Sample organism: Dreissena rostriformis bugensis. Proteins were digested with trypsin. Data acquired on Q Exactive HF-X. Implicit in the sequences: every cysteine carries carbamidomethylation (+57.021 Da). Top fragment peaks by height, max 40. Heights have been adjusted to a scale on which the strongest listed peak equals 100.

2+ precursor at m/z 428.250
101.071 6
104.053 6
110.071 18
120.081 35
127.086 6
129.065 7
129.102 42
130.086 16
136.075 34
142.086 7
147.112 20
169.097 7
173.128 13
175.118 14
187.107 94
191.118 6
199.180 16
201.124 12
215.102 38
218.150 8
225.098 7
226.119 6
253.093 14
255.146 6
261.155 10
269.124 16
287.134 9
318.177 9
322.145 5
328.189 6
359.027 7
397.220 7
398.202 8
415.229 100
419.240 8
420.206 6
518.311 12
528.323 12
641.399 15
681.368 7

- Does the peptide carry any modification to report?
  Nope.

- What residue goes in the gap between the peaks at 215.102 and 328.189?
  Spacing 113.087 -> leucine or isoleucine (L/I), residue mass 113.084.

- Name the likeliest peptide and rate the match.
  DVLLPGNK (prob. 0.99)

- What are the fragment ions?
  129.102 (y1-H2O); 130.086 (y1-NH3); 147.112 (y1); 187.107 (a2); 215.102 (b2); 261.155 (y2); 269.124 (int PGN); 318.177 (y3); 328.189 (b3); 397.220 (y4-H2O); 398.202 (y4-NH3); 415.229 (y4); 419.240 (parent-H2O²⁺); 641.399 (y6)

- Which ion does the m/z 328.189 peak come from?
  m/z 328.189 is labelled b3, which refers to the first 3 residues (DVL), charge 1+.